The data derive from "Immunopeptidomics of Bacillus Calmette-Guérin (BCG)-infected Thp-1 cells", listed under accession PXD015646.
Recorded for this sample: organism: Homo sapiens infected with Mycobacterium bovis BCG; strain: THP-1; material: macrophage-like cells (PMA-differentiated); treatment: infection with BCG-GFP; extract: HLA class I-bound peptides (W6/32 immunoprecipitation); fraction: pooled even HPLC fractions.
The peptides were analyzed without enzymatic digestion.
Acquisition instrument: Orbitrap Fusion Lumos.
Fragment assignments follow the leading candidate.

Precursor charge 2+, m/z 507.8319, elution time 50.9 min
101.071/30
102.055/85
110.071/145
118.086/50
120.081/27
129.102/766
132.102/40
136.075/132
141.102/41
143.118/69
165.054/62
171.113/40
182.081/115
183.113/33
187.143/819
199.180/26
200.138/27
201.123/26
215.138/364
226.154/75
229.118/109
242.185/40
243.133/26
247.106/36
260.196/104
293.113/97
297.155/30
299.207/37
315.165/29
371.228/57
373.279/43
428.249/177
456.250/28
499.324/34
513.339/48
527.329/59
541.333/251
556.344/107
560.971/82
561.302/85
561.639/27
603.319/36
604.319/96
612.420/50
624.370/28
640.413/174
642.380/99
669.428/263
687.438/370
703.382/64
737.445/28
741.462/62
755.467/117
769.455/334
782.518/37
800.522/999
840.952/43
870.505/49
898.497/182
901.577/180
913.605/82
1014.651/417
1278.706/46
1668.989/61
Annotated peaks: 132.102 -> y1; 260.196 -> y2; 373.279 -> y3; 687.438 -> y6; 800.522 -> y7; 913.605 -> y8; 215.138 -> b2; 513.339 -> b5; 642.380 -> b6; 755.467 -> b7; 242.185 -> y2-H2O; 669.428 -> y6-H2O; 782.518 -> y7-H2O; 624.370 -> b6-H2O; 187.143 -> a2; 1014.651 -> precursor; 143.118 -> internal LG-CO; 171.113 -> internal LG; 243.133 -> internal EI; 297.155 -> internal GKE-H2O; 299.207 -> internal LGK; 315.165 -> internal GKE; 371.228 -> internal KEI; 428.249 -> internal LGKE; 499.324 -> internal KEIK; 102.055 -> imm(E)
Likeliest peptide: TLLGKEIKI - high
Mass error: +0.8 ppm
Intensity explained: 54%
Measured neutral mass: 1013.649 Da
Residues whose order the peaks leave open: G4-K5